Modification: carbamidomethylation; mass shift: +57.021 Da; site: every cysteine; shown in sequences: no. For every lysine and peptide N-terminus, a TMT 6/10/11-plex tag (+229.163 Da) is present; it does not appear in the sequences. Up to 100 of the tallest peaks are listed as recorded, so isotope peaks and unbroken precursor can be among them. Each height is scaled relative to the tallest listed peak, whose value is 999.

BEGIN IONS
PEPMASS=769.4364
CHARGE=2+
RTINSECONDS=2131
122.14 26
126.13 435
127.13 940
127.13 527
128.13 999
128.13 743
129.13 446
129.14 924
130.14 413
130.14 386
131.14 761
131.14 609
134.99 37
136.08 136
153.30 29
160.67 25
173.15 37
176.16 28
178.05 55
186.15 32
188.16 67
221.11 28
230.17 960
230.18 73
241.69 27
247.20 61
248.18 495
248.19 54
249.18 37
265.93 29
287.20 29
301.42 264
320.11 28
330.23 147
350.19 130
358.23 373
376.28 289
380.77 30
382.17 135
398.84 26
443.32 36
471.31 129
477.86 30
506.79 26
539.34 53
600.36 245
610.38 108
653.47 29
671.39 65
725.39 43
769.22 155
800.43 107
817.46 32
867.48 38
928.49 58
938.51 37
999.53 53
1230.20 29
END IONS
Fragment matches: y1 +K (376.28); y2 +Y (539.34); y3 +A (610.38); y5 +EQ (867.48); y6 +A (938.51); b1 +Q (358.23); b2 +L (471.31); b3 +E (600.36); b4 +A (671.39); b5 +E (800.43); b6 +Q (928.49); b7 +A (999.53); a1 (330.23); a2 (443.32); Imm-Y (136.08); cleaved tag (230.17); reporter (126.13); reporter (127.13); reporter (127.13); reporter (128.13); reporter (128.13); reporter (129.13); reporter (129.14); reporter (130.14); reporter (130.14); reporter (131.14); reporter (131.14)
Suggested sequence: QLEAEQAYK, very strong
Mods: only the fixed ones
Formula: C63[13C]8H114N14[15N]2O21
Mass error: +1.9 ppm
Backbone bonds with an ion: 8 of 8
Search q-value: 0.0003
Protein: Cilia- and flagella-associated protein 70 (Cfap70, D3YVL2)
Species: Mus musculus
Observed mass: 1536.858 Da

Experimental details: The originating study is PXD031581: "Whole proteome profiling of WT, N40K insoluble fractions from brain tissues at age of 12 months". The sample comes from Mus musculus. The sample: run type: fraction series; material: hippocampus; time: 12 months of age; extract: RIPA-insoluble fraction (8 M urea, 2% SDS); tmt mix: wild type and N40K transgenic; fraction: 34. The peptides result from digestion with trypsin. How were the spectra acquired? On Q Exactive HF, using HCD.